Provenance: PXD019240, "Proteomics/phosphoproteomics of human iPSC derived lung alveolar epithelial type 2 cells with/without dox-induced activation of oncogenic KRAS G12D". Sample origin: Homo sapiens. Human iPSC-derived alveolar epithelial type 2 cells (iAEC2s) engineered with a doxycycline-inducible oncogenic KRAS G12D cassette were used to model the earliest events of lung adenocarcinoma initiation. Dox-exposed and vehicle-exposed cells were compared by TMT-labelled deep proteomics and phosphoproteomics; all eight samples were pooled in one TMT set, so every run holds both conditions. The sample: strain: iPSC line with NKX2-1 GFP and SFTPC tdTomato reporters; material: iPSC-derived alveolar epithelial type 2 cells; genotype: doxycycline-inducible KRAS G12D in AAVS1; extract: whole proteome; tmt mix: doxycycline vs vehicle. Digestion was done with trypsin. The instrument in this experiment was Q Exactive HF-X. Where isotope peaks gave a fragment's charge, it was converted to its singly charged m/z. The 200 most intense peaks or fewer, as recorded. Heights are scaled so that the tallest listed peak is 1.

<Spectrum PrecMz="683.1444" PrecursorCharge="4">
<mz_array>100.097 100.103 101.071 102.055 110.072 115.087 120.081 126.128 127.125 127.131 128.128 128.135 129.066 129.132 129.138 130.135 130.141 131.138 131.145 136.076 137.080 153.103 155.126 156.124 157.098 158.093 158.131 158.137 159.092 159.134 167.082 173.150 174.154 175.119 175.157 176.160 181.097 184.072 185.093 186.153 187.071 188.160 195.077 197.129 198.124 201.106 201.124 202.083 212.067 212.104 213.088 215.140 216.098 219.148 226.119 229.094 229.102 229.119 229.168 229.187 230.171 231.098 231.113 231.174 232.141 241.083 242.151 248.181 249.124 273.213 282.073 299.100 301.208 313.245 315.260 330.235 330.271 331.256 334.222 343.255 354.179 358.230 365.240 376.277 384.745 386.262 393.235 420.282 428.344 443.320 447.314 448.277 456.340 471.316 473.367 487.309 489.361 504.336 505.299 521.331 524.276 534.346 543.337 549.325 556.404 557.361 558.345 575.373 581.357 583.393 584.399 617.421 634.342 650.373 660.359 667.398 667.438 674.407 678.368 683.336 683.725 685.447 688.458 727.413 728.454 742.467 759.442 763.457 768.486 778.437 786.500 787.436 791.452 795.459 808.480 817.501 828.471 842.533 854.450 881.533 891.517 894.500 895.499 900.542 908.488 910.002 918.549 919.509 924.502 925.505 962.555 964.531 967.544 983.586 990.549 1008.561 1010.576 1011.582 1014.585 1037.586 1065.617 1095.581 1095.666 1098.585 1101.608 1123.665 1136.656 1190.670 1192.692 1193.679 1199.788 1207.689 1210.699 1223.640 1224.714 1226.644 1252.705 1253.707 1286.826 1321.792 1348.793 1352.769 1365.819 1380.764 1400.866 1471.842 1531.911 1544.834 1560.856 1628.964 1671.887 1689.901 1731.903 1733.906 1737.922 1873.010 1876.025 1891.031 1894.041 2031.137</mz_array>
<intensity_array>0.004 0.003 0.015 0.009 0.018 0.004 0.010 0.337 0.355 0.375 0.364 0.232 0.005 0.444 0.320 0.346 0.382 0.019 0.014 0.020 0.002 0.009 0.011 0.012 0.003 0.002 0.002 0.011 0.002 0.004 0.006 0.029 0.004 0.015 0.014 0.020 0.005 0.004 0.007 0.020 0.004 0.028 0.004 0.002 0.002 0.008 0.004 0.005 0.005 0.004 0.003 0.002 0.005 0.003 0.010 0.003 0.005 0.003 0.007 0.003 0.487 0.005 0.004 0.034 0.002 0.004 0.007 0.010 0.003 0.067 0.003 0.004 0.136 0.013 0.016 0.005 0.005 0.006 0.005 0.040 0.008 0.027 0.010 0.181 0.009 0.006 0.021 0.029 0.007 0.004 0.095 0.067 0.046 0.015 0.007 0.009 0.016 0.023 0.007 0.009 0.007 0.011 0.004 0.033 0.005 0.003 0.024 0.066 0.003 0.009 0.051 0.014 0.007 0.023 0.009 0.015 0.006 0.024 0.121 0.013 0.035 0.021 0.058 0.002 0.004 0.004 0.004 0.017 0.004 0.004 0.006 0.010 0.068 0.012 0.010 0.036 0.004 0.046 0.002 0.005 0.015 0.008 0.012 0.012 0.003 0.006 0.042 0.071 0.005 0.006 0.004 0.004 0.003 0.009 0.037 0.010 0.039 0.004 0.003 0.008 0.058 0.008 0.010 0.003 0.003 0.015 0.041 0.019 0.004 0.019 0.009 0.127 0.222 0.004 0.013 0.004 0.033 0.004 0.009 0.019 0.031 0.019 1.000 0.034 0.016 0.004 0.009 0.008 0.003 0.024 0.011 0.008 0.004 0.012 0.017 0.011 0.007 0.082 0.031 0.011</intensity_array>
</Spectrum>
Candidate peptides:
#1 (+229.16)-LLQTTNNSPMNSK(+229.16)PQQIK(+229.16), probability 0.90
PTMs: a TMT 6/10/11-plex tag on the N-terminus, a TMT 6/10/11-plex tag on K13 and a TMT 6/10/11-plex tag on K18
Molecular formula: C110[13C]12H208N29[15N]3O35S
Calculated monoisotopic mass: 2728.5514 Da
Precursor mass error: -1.1 ppm
Share of listed intensity explained: 53%
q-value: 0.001
Observed mass: 2728.548 Da
Residues whose order the peaks leave open: P14-Q15
Assignments:
ion	m/z
Q immonium	101.071
tag reporter	126.128
tag reporter	127.125
tag reporter	127.131
tag reporter	128.128
tag reporter	128.135
tag reporter	129.132
tag reporter	129.138
tag reporter	130.135
tag reporter	130.141
tag reporter	131.138
tag reporter	131.145
whole tag	230.171
whole tag isotope	231.174
a1	315.260
b1	343.255
y1	376.277
a2	428.344
b2	456.340
y2	489.361
a3	556.404
b3	584.399
y3	617.421
b4-H2O	667.438
b4	685.447
y4-NH3	728.454
b5-H2O	768.486
b5	786.500
y5	842.533
b6	900.542
b7	1014.585
b8	1101.608
y6	1199.788
y7	1286.826
y8	1400.866
y9	1531.911
y10	1628.964